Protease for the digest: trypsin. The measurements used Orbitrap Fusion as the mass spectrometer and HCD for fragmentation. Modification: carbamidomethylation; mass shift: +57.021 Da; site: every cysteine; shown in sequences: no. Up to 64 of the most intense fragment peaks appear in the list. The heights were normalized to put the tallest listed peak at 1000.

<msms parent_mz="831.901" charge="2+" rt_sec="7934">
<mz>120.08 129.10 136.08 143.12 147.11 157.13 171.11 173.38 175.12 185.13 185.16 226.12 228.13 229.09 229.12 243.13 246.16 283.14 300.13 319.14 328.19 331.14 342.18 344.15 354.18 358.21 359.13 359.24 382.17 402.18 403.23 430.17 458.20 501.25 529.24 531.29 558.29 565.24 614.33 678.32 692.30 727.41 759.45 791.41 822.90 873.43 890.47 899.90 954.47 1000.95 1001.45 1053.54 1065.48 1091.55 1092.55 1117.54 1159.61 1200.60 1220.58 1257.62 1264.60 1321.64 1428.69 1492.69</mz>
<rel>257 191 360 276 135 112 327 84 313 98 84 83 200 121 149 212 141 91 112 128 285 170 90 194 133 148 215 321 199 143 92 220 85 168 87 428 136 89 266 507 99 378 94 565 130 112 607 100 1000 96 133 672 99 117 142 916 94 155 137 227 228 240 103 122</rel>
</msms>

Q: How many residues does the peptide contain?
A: 15 amino acid residues.

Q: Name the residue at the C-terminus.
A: Arginine [R].

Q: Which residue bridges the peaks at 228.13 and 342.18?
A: The separation is 114.05, consistent with asparagine (N) at residue mass 114.04.

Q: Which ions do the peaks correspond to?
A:
175.12,y1
246.16,y2
359.24,y3
531.29,y5
678.32,y6
791.41,y7
954.47,y8
1117.54,y9
1264.60,y10
1492.69,y13
171.11,b2
228.13,b3
342.18,b4
614.33,y6-64
727.41,y7-64
890.47,y8-64
1053.54,y9-64
1200.60,y10-64
1257.62,y11-64
1428.69,y13-64
382.17,b5-17
529.24,b6-17
692.30,b7-17
143.12,a2
157.13,internal IA-28
185.13,internal IA
229.09,internal GNG
229.12,internal DI
300.13,internal AGNG
319.14,internal NGF
120.08,immonium F
136.08,immonium Y

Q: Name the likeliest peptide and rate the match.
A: VAGNGFYYLM(ox)GDIAR
Confidence in the match: 0.99

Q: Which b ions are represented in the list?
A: b2, b3 and b4.

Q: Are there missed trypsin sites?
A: No.

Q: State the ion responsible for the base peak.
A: The peak at m/z 954.47 belongs to y8, i.e. the last 8 residues (YLMGDIAR), charge 1+.